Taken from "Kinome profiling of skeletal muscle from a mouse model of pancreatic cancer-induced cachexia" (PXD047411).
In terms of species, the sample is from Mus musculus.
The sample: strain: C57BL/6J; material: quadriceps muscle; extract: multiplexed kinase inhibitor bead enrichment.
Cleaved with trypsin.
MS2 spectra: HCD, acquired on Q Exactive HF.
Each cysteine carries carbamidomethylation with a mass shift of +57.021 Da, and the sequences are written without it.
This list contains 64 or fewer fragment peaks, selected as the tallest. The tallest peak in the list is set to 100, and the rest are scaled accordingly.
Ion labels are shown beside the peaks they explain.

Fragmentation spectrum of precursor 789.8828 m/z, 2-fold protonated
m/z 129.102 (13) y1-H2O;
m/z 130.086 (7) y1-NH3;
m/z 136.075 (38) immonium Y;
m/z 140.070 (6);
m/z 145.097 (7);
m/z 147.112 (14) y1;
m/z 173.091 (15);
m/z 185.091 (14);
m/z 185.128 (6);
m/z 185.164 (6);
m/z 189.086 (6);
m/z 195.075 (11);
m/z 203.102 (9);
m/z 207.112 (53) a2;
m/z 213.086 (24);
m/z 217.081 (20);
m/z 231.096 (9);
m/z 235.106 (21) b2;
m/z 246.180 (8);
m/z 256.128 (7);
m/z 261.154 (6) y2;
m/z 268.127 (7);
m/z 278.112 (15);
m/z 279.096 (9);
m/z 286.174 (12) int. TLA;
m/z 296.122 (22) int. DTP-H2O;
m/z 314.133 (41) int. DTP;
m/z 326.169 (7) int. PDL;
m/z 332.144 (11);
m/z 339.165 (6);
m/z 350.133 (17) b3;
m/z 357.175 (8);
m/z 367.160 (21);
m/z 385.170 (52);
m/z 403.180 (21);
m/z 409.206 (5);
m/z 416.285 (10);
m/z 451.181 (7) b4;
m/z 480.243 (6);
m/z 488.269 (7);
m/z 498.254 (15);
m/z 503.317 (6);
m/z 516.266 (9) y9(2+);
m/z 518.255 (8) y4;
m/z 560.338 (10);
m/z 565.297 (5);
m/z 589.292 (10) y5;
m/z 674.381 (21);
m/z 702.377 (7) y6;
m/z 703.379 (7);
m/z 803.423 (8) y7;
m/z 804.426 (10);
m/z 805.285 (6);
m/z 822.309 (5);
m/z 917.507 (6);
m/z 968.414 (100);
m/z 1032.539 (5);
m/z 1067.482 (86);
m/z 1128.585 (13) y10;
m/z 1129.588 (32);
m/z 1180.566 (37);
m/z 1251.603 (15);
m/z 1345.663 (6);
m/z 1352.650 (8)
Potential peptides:
1) AYDTPDLTLAEQNK [near certain, 99%]
Precursor error: -4.0 ppm | Share of listed intensity explained: 31% | Cleavages seen: 10 of 13 | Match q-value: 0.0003 | Source protein: Nebulin (Neb, A0A571BF58) | Precursor neutral mass: 1577.751 Da | Peptide ends: one end was not made by the enzyme | Order taken from the database: A1-Y2, D6-L7, E11-Q12